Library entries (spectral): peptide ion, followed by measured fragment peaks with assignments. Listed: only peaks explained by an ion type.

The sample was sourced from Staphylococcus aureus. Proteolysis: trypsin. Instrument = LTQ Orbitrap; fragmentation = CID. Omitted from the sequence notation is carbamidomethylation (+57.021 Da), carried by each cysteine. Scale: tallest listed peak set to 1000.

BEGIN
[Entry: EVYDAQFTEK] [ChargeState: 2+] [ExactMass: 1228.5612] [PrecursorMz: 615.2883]
Peak m/z   INTENSITY  Annotation
279.098    103        YD internal
374.172    121        b3-H2O
377.204    368        y3
489.199    486        b4-H2O
492.228    248        y8-H2O++
501.233    912        y8++
524.272    794        y4
560.236    743        b5-H2O
606.285    1000       prec-H2O++
652.331    610        y5
688.293    165        b6-H2O
723.367    487        y6
835.364    329        b7-H2O
838.394    635        y7
936.402    109        b8-H2O
1001.458   640        y8
END
Posterior probability: 0.99